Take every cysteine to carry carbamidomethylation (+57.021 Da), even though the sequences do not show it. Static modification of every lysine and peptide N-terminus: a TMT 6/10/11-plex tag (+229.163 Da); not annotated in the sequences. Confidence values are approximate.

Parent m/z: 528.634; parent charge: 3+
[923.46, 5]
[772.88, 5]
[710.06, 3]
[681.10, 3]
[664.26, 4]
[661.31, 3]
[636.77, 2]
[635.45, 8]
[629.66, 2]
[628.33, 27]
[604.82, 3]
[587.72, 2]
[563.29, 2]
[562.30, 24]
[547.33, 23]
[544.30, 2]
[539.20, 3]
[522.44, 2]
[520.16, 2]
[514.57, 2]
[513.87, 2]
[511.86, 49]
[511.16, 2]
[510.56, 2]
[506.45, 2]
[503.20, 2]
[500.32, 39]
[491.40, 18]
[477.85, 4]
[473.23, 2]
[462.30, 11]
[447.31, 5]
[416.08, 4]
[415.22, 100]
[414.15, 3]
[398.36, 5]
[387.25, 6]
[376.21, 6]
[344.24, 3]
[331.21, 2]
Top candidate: YLSAMQVADK
Match confidence: 0.99
Alternatives: nothing close
PTMs: only the fixed ones
Molecular formula: C65[13C]8H120N14[15N]2O20S
Calculated monoisotopic mass: 1582.8795 Da
Backbone bonds with an ion: 6 of 9
Protein: Beta-catenin-like protein 1 (Ctnnbl1, Q9CWL8)
Order taken from the database: Y1-A4
Matched peaks:
[923.46, 5] (b6)
[772.88, 5] (unassigned)
[710.06, 3] (unassigned)
[681.10, 3] (unassigned)
[664.26, 4] (b4)
[661.31, 3] (y4)
[636.77, 2] (unassigned)
[635.45, 8] (unassigned)
[629.66, 2] (unassigned)
[628.33, 27] (unassigned)
[604.82, 3] (b9++)
[587.72, 2] (unassigned)
[563.29, 2] (y3 iso1)
[562.30, 24] (y3)
[547.33, 23] (b8++)
[544.30, 2] (y3-H2O)
[539.20, 3] (unassigned)
[522.44, 2] (unassigned)
[520.16, 2] (unassigned)
[514.57, 2] (unassigned)
[513.87, 2] (unassigned)
[511.86, 49] (b7++)
[511.16, 2] (unassigned)
[510.56, 2] (unassigned)
[506.45, 2] (unassigned)
[503.20, 2] (unassigned)
[500.32, 39] (unassigned)
[491.40, 18] (y2)
[477.85, 4] (unassigned)
[473.23, 2] (y2-H2O)
[462.30, 11] (b6++)
[447.31, 5] (unassigned)
[416.08, 4] (unassigned)
[415.22, 100] (unassigned)
[414.15, 3] (unassigned)
[398.36, 5] (b5++)
[387.25, 6] (unassigned)
[376.21, 6] (y1)
[344.24, 3] (unassigned)
[331.21, 2] (y4++)

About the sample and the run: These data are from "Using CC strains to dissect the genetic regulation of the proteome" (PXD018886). This sample is of Mus musculus origin. Experimental condition: material: liver; strain: Collaborative Cross inbred strains (mixed); mixed: 10 Collaborative Cross mice of both sexes plus pooled reference channel. Enzyme used for proteolysis: trypsin. Spectra were recorded on Orbitrap Fusion Lumos using CID fragmentation. Fragment tolerance: 0.5 m/z.